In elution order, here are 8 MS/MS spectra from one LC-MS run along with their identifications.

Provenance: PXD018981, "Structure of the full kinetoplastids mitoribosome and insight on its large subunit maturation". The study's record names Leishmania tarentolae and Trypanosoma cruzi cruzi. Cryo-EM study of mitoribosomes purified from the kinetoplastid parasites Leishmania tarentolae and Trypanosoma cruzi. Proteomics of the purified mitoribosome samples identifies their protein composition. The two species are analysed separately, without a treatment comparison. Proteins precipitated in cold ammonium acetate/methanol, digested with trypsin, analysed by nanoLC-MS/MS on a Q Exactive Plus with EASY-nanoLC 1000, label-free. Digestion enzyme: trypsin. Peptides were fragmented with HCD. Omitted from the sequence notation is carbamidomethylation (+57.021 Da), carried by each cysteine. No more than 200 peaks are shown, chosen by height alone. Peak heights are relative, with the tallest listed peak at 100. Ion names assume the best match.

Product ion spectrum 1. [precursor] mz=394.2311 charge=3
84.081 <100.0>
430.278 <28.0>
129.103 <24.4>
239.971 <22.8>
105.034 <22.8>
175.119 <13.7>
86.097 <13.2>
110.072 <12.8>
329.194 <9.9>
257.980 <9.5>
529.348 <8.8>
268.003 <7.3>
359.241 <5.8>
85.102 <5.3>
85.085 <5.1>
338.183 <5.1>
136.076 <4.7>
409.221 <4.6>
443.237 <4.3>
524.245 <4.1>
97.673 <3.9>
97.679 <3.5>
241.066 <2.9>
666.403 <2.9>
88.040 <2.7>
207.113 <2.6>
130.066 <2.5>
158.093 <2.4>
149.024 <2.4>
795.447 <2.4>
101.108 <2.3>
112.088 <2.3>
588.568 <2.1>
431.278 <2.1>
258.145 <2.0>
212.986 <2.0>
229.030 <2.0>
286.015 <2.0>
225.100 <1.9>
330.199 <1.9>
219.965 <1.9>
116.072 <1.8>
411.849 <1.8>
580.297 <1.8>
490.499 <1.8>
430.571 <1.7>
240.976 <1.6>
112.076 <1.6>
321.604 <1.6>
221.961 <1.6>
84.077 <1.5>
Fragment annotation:
175.119: y(1)
359.241: y(3)
430.278: y(4)
529.348: y(5)
666.403: y(6)
795.447: y(7)
258.145: b(2)
158.093: y(1)-NH3
101.108: a(1)
524.245: int. EKEH
84.081: imm(K-NH3)
86.097: imm(L/I)
110.072: imm(H)
112.088: imm(R-NH3)
85.085: imm(K-NH3) isotope
431.278: y(4) isotope
Best hit: KEKEHVAALR, probability 99%

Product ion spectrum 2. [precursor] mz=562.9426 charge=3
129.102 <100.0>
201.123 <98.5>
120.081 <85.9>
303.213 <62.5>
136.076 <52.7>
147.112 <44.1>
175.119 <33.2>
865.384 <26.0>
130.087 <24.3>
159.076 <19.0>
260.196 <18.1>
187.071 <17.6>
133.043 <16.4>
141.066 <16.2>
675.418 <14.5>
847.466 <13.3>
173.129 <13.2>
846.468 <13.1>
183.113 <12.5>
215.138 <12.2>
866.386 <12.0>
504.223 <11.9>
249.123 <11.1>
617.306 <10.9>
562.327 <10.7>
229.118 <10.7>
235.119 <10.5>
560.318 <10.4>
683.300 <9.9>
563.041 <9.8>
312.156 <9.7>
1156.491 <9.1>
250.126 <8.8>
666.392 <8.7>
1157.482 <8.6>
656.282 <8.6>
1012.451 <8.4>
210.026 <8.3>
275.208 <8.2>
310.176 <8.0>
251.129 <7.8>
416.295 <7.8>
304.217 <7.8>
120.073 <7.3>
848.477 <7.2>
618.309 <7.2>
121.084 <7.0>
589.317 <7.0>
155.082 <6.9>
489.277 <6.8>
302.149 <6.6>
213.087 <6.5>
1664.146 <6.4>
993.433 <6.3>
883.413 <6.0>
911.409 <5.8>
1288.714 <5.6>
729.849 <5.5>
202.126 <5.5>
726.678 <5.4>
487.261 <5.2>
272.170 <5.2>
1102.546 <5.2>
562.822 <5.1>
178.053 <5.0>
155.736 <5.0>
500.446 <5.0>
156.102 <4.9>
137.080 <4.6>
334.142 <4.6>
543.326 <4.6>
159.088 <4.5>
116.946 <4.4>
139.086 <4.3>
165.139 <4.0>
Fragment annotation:
175.119: y(1)
303.213: y(2)
489.277: y(4)
560.318: y(5)
729.849: y(12) 2+
229.118: b(2)
201.123: a(2)
120.081: imm(F)
136.076: imm(Y)
121.084: imm(F) isotope
137.080: imm(Y) isotope
202.126: a(2) isotope
304.217: y(2) isotope
Best hit: DLYFRTDSEAADKR, probability 90%

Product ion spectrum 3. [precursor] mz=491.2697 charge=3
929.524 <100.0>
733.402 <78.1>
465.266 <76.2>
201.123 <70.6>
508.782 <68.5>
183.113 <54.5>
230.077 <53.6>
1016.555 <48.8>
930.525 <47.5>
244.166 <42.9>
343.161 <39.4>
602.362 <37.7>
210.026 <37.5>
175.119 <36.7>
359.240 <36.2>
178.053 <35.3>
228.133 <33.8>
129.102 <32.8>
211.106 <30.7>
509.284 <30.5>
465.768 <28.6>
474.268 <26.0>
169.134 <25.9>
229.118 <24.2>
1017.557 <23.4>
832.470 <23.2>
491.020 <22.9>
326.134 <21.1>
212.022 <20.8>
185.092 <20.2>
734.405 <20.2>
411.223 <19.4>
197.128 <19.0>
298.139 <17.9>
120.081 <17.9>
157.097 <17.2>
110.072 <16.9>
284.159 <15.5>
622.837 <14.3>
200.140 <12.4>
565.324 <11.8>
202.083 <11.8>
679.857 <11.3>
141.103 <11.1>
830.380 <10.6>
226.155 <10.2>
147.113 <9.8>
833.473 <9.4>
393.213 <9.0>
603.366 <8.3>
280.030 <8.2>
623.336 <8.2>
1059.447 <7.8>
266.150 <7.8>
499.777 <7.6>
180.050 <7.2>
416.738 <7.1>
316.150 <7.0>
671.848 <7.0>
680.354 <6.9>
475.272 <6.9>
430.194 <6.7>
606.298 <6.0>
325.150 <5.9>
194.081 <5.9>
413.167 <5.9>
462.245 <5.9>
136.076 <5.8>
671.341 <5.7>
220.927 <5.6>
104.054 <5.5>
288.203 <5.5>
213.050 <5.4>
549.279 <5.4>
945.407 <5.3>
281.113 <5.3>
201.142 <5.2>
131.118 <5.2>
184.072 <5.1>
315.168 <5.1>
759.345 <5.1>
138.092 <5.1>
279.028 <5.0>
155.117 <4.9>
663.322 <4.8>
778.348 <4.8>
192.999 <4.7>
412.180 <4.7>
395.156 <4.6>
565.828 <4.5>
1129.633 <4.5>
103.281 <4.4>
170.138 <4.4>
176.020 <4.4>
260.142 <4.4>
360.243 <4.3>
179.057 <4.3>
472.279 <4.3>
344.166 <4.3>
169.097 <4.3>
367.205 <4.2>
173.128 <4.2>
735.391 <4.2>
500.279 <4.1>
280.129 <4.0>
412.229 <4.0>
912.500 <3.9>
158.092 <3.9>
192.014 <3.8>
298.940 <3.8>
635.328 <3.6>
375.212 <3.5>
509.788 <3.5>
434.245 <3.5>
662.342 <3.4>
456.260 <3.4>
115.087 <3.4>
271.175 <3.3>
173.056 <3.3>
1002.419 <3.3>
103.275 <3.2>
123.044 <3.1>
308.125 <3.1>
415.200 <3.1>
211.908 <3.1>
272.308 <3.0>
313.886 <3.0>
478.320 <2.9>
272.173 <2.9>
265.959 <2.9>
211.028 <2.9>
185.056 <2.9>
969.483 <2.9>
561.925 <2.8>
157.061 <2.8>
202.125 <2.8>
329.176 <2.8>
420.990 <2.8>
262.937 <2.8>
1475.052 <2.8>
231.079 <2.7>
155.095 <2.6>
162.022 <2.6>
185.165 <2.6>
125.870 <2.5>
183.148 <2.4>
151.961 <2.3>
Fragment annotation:
175.119: y(1)
288.203: y(2)
359.240: y(3)
474.268: y(4)
602.362: y(5)
733.402: y(6)
367.205: y(6) 2+
832.470: y(7)
416.738: y(7) 2+
929.524: y(8)
465.266: y(8) 2+
1016.555: y(9)
508.782: y(9) 2+
1129.633: y(10)
565.324: y(10) 2+
622.837: y(11) 2+
679.857: y(12) 2+
228.133: b(2)
343.161: b(3)
158.092: y(1)-NH3
271.175: y(2)-NH3
456.260: y(4)-H2O
912.500: y(8)-NH3
671.341: y(12)-NH3 2+
211.106: b(2)-NH3
325.150: b(3)-H2O
326.134: b(3)-NH3
200.140: a(2)
315.168: a(3)
157.097: int. SP-CO
169.134: int. PV-CO
173.128: int. IS-CO
183.113: int. IS-H2O
185.092: int. SP
197.128: int. PV
201.123: int. IS
202.083: int. ND-CO
229.118: int. DI
230.077: int. ND
260.142: int. MK
266.150: int. SPV-H2O
284.159: int. SPV
298.139: int. DIS-H2O
316.150: int. DIS
415.200: int. SPVM
430.194: int. NDIS
104.054: imm(M)
170.138: int. PV-CO isotope
202.125: int. IS isotope
231.079: int. ND isotope
344.166: b(3) isotope
360.243: y(3) isotope
465.768: y(8) 2+ isotope
475.272: y(4) isotope
509.284: y(9) 2+ isotope
509.788: y(9) 2+ 2nd isotope
565.828: y(10) 2+ isotope
603.366: y(5) isotope
623.336: y(11) 2+ isotope
671.848: y(12)-NH3 2+ isotope
680.354: y(12) 2+ isotope
734.405: y(6) isotope
833.473: y(7) isotope
930.525: y(8) isotope
1017.557: y(9) isotope
Best hit: LNDISPVMKDAIR, probability 99%
Probable second peptide in the scan: ARFSSGGDAMREVQDIPK [z=4] - y(1) 147.113, y(2) 244.166, b(3) 375.212, b(4) 462.245, y(4) 472.279, b(5) 549.279, b(6) 606.298, b(7) 663.322, b(8) 778.348

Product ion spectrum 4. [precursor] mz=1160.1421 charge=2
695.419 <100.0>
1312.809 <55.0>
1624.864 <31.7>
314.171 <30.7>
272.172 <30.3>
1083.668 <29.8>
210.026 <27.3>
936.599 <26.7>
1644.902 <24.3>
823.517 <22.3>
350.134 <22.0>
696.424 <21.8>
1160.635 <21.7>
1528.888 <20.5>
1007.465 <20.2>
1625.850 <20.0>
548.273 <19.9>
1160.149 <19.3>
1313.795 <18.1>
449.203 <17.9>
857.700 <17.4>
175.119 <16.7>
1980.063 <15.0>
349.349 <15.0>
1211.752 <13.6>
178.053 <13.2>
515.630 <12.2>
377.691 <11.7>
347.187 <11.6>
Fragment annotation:
175.119: y(1)
272.172: y(2)
695.419: y(6)
823.517: y(7)
936.599: y(8)
1083.668: y(9)
1211.752: y(10)
1312.809: y(11)
1528.888: y(13)
314.171: b(3)
548.273: b(5)
1007.465: b(9)
1624.864: b(14)
350.134: int. DYA
449.203: int. VDYA
696.424: y(6) isotope
Best hit: VVDYAKDTDTKFLKPVNIPR, probability 99%

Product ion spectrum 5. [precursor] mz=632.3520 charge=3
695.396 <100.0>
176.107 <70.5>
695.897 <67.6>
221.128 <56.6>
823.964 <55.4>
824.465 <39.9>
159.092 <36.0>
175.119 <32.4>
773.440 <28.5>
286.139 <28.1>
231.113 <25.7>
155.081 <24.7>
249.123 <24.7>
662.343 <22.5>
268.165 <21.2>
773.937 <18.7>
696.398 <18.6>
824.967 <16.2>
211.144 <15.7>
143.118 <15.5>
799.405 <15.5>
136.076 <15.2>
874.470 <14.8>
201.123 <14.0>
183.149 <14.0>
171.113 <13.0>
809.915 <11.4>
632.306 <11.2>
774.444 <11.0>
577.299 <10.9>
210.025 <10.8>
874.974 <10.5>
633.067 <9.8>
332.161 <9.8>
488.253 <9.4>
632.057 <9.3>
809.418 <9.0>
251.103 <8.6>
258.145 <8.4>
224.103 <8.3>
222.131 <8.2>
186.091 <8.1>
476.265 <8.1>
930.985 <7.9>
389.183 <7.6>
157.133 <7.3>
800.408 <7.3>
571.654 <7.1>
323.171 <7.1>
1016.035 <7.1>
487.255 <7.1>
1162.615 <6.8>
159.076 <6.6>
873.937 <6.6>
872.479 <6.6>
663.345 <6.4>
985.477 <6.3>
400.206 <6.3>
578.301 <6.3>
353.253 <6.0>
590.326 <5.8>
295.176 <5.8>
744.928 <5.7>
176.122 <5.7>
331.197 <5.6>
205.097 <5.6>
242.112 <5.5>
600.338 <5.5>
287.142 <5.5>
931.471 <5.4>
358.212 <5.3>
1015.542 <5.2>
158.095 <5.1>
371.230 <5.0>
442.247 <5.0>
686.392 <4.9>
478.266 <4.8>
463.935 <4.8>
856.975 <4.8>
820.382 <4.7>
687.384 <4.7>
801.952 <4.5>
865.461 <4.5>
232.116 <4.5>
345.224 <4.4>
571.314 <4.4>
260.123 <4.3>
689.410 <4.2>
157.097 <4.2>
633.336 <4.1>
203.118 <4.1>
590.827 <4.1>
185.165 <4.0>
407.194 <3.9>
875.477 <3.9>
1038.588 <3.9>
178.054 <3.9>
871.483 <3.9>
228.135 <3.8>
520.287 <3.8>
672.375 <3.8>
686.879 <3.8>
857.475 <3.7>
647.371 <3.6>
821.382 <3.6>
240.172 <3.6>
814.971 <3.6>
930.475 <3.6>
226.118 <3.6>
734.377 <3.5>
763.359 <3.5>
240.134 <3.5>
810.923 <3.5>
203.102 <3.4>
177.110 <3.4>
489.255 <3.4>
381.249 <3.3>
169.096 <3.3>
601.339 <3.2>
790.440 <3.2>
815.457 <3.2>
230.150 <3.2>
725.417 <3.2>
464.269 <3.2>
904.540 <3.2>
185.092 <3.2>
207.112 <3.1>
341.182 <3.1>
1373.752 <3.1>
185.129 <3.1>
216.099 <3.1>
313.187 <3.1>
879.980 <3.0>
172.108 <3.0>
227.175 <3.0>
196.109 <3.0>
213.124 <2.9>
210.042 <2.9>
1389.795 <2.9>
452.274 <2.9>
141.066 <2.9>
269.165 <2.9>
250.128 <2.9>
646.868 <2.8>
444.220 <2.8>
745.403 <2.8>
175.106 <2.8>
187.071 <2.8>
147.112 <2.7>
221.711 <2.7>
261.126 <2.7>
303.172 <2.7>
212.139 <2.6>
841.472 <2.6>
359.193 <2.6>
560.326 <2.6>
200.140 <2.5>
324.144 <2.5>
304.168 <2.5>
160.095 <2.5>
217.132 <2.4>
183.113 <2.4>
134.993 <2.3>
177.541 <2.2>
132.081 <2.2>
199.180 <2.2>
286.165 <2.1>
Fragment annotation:
175.119: y(1)
689.410: y(6)
452.274: y(8) 2+
590.326: y(10) 2+
646.868: y(11) 2+
1389.795: y(12)
695.396: y(12) 2+
744.928: y(13) 2+
773.440: y(14) 2+
823.964: y(15) 2+
249.123: b(2)
407.194: b(4)
158.095: y(1)-NH3
672.375: y(6)-NH3
1015.542: y(9)-NH3
1162.615: y(10)-NH3
686.392: y(12)-H2O 2+
686.879: y(12)-NH3 2+
815.457: y(15)-NH3 2+
231.113: b(2)-H2O
332.161: b(3)-H2O
389.183: b(4)-H2O
488.253: b(5)-H2O
221.128: a(2)
240.134: int. TGV-H2O
242.112: int. TTG-H2O
258.145: int. TGV
260.123: int. TTG
358.212: int. PLF
359.193: int. TTGV
487.255: int. PLFE
600.338: int. PLFEI
176.122: y(1) isotope
222.131: a(2) isotope
232.116: b(2)-H2O isotope
250.128: b(2) isotope
489.255: b(5)-H2O isotope
590.827: y(10) 2+ isotope
601.339: int. PLFEI isotope
647.371: y(11) 2+ isotope
687.384: y(12)-NH3 2+ isotope
695.897: y(12) 2+ isotope
696.398: y(12) 2+ 2nd isotope
773.937: y(14) 2+ isotope
774.444: y(14) 2+ 2nd isotope
824.465: y(15) 2+ isotope
824.967: y(15) 2+ 2nd isotope
Best hit: FTTGVPLFEITALSSRR, probability 99%
Probable second peptide in the scan: DYWHWMGLR [z=2] - y(3) 345.224, y(4) 476.265, y(5) 662.343, y(6) 799.405, y(7) 985.477

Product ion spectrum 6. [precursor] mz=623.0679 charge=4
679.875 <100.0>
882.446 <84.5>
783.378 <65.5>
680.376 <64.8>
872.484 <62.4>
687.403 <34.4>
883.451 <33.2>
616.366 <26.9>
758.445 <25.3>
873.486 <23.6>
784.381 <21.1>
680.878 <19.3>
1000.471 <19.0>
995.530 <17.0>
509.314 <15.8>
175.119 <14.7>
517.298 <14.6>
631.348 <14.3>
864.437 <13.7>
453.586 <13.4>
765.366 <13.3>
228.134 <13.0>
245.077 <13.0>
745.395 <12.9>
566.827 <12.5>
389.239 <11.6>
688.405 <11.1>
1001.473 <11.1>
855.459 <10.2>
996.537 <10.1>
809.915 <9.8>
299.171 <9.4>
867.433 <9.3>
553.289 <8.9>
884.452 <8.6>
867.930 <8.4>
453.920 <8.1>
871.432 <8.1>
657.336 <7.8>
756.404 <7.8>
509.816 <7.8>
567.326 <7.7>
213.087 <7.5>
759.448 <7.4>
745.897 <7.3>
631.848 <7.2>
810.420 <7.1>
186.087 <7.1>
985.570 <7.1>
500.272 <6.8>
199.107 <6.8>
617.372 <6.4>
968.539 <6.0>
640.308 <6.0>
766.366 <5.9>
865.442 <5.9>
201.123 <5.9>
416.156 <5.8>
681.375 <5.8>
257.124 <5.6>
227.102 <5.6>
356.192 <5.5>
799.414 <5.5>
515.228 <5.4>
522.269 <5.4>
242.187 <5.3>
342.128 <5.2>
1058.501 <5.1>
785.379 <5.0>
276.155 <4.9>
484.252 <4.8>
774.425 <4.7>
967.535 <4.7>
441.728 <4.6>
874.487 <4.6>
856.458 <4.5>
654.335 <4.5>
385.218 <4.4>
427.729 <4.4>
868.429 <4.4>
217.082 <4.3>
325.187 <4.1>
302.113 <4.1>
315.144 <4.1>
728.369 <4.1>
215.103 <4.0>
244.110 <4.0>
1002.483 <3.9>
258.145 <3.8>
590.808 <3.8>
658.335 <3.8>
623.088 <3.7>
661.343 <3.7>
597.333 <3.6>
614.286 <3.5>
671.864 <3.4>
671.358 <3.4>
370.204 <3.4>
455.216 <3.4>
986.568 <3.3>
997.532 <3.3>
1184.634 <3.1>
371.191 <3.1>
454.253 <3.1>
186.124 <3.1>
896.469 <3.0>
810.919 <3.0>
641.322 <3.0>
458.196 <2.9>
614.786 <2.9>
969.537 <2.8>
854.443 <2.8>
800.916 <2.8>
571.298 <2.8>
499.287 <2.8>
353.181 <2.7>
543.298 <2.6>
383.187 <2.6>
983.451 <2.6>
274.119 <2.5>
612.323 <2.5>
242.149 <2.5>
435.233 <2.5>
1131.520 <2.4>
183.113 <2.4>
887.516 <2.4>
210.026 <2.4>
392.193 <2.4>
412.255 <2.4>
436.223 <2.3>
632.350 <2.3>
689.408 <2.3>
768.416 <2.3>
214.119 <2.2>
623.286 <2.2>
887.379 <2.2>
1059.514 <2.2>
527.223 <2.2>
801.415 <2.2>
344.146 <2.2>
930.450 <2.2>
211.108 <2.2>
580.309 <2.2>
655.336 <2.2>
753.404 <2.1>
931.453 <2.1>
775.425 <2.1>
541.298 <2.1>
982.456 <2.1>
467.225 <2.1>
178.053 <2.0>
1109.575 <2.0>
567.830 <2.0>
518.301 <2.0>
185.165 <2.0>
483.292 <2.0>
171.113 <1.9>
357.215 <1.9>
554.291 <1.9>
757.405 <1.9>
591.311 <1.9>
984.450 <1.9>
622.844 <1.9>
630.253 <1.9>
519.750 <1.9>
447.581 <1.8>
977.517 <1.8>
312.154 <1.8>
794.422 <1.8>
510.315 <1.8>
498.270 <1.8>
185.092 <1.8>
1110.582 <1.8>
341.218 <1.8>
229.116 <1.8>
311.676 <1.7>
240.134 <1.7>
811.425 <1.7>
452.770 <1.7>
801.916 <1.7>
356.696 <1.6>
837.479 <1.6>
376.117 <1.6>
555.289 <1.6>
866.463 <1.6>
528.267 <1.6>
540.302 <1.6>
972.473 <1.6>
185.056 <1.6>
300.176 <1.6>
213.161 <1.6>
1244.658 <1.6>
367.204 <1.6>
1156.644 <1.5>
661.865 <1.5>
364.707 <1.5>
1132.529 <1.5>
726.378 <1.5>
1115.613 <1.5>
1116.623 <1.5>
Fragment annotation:
175.119: y(1)
435.233: y(3)
522.269: y(4)
452.770: y(7) 2+
509.314: y(8) 2+
566.827: y(9) 2+
631.348: y(10) 2+
679.875: y(11) 2+
453.586: y(11) 3+
745.395: y(12) 2+
809.915: y(13) 2+
867.433: y(14) 2+
242.187: b(2)
357.215: b(3)
543.298: b(4)
657.336: b(5)
756.404: b(6)
871.432: b(7)
436.223: b(7) 2+
1000.471: b(8)
1131.520: b(9)
661.343: y(5)-NH3
774.425: y(6)-NH3
887.516: y(7)-NH3
1115.613: y(9)-NH3
1244.658: y(10)-NH3
671.358: y(11)-NH3 2+
800.916: y(13)-H2O 2+
640.308: b(5)-NH3
982.456: b(8)-H2O
983.451: b(8)-NH3
972.473: a(8)
342.128: int. PED
344.146: int. VDE
376.117: int. DEM
416.156: int. DWN
455.216: int. PEDL
515.228: int. DWNV
453.920: y(11) 3+ isotope
454.253: y(11) 3+ 2nd isotope
509.816: y(8) 2+ isotope
510.315: y(8) 2+ 2nd isotope
567.326: y(9) 2+ isotope
567.830: y(9) 2+ 2nd isotope
631.848: y(10) 2+ isotope
632.350: y(10) 2+ 2nd isotope
658.335: b(5) isotope
671.864: y(11)-NH3 2+ isotope
680.376: y(11) 2+ isotope
680.878: y(11) 2+ 2nd isotope
681.375: y(11) 2+ 3rd isotope
745.897: y(12) 2+ isotope
757.405: b(6) isotope
775.425: y(6)-NH3 isotope
801.415: y(13)-H2O 2+ isotope
801.916: y(13)-H2O 2+ 2nd isotope
810.420: y(13) 2+ isotope
810.919: y(13) 2+ 2nd isotope
811.425: y(13) 2+ 3rd isotope
867.930: y(14) 2+ isotope
868.429: y(14) 2+ 2nd isotope
984.450: b(8)-NH3 isotope
1001.473: b(8) isotope
1002.483: b(8) 2nd isotope
1116.623: y(9)-NH3 isotope
1132.529: b(9) isotope
Best hit: LKDWNVDEMPEDLLLRSPYR, probability 99%
Probable second peptide in the scan: EVRWPDVINAAVQIEK [z=3] - b(2) 229.116, y(2) 276.155, b(3) 385.218, y(3) 389.239, y(4) 517.298, b(4) 571.298, y(5) 616.366, y(6) 687.403, y(7) 758.445, b(6) 783.378, y(8) 872.484, b(7) 882.446, y(9) 985.570, b(8) 995.530, b(9) 1109.575

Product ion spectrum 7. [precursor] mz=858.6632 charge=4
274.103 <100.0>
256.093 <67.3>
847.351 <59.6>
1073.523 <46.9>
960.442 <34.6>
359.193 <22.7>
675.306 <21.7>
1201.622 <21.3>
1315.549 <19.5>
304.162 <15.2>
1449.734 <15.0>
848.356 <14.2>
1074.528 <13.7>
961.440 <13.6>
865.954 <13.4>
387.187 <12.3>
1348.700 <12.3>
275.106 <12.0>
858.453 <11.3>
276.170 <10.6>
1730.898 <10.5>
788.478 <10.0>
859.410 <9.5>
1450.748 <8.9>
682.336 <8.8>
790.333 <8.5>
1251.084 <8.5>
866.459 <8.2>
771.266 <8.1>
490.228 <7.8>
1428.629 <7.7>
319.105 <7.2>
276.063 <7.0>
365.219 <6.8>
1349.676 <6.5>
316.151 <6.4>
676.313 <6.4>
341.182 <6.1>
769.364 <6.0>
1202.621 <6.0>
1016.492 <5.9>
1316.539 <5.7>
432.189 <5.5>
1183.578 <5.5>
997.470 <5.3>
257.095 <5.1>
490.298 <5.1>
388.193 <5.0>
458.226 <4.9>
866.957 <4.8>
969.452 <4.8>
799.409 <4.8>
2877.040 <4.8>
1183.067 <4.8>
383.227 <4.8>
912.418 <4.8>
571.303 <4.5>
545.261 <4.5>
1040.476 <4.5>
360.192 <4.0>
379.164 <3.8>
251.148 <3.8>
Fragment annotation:
304.162: y(2)
490.228: y(4)
675.306: y(6)
790.333: y(7)
847.351: y(8)
960.442: y(9)
1073.523: y(10)
1201.622: y(11)
1348.700: y(12)
1449.734: y(13)
1730.898: y(16)
865.954: y(16) 2+
1251.084: y(23) 2+
274.103: b(3)
387.187: b(4)
545.261: b(6)
256.093: b(3)-H2O
359.193: a(4)
276.063: int. CD
276.170: int. FK
316.151: int. SDL
319.105: int. GTC
383.227: int. PALT
432.189: int. LGTC
257.095: b(3)-H2O isotope
275.106: b(3) isotope
360.192: a(4) isotope
388.193: b(4) isotope
676.313: y(6) isotope
848.356: y(8) isotope
866.459: y(16) 2+ isotope
866.957: y(16) 2+ 2nd isotope
961.440: y(9) isotope
1074.528: y(10) isotope
1202.621: y(11) isotope
1450.748: y(13) isotope
Best hit: ASDLGTCILHSEAACDPALTFKLLGDNAGEER, probability 90%

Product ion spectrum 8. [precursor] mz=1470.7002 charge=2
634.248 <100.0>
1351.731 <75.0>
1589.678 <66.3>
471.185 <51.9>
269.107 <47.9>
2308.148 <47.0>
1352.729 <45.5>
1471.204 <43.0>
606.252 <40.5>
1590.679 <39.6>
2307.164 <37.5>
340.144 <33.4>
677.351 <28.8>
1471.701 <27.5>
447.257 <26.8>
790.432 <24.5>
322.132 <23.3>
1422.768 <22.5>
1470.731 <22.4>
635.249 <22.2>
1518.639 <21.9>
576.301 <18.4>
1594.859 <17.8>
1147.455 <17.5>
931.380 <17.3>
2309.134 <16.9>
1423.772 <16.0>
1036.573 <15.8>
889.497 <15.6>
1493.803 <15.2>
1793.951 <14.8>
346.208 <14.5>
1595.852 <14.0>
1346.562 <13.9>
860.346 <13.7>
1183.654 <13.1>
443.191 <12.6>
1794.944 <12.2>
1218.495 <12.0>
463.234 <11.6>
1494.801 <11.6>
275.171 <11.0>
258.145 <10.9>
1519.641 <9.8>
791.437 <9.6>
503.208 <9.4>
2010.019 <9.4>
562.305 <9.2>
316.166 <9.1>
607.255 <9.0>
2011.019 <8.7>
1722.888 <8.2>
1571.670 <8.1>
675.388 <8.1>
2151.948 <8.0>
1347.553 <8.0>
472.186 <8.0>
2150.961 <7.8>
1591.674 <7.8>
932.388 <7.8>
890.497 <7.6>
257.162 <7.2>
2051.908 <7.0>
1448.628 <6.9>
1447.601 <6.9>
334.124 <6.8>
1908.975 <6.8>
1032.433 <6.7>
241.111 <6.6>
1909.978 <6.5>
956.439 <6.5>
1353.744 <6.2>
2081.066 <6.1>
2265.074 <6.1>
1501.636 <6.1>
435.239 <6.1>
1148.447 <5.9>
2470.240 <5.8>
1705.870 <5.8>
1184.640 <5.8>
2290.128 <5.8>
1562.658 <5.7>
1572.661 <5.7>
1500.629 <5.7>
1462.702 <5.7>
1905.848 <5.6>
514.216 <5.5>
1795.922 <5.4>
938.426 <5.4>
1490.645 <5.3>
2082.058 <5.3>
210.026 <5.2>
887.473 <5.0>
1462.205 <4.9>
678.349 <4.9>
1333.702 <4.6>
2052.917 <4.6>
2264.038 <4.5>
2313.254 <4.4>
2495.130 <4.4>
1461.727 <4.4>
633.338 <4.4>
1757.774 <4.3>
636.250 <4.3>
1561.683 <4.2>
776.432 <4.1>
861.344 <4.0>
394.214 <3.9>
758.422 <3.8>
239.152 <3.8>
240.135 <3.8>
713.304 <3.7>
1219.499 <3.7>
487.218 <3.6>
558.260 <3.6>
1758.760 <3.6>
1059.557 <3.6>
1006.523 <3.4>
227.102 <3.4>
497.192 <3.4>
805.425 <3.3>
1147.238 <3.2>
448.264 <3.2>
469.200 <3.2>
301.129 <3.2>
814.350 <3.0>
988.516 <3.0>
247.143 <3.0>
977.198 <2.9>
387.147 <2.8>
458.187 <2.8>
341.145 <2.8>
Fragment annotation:
275.171: y(2)
346.208: y(3)
447.257: y(4)
576.301: y(5)
677.351: y(6)
790.432: y(7)
889.497: y(8)
1036.573: y(9)
1183.654: y(10)
1351.731: y(12)
1422.768: y(13)
1493.803: y(14)
1594.859: y(15)
1722.888: y(16)
1793.951: y(17)
1908.975: y(18)
2010.019: y(19)
2081.066: y(20)
2307.164: y(22)
2470.240: y(23)
269.107: b(2)
340.144: b(3)
471.185: b(4)
634.248: b(5)
860.346: b(7)
931.380: b(8)
1032.433: b(9)
1147.455: b(10)
1218.495: b(11)
1346.562: b(12)
1447.601: b(13)
1518.639: b(14)
1589.678: b(15)
1757.774: b(17)
2051.908: b(19)
2150.961: b(20)
2264.038: b(21)
257.162: y(2)-H2O
258.145: y(2)-NH3
1333.702: y(12)-H2O
1705.870: y(16)-NH3
2290.128: y(22)-NH3
322.132: b(3)-H2O
1500.629: b(14)-H2O
1571.670: b(15)-H2O
241.111: a(2)
443.191: a(4)
606.252: a(5)
1490.645: a(14)
1561.683: a(15)
1462.205: parent-NH3 2+
227.102: int. PE
240.135: int. AAP
247.143: int. FV
316.166: int. PAF
334.124: int. MAM
394.214: int. FFV
463.234: int. PAFF
497.192: int. MAMY
514.216: int. PEATD
562.305: int. PAFFV
675.388: int. PAFFVL
341.145: b(3) isotope
448.264: y(4) isotope
472.186: b(4) isotope
607.255: a(5) isotope
635.249: b(5) isotope
636.250: b(5) 2nd isotope
678.349: y(6) isotope
791.437: y(7) isotope
861.344: b(7) isotope
890.497: y(8) isotope
932.388: b(8) isotope
1219.499: b(11) isotope
1352.729: y(12) isotope
1423.772: y(13) isotope
1462.702: parent-NH3 2+ isotope
1494.801: y(14) isotope
1501.636: b(14)-H2O isotope
1519.641: b(14) isotope
1572.661: b(15)-H2O isotope
1590.679: b(15) isotope
1591.674: b(15) 2nd isotope
1595.852: y(15) isotope
1794.944: y(17) isotope
1909.978: y(18) isotope
2011.019: y(19) isotope
2052.917: b(19) isotope
2082.058: y(20) isotope
2151.948: b(20) isotope
2308.148: y(22) isotope
2309.134: y(22) 2nd isotope
Best hit: HMAMYPEATDAQTAAPAFFVLTETAQK, probability 99%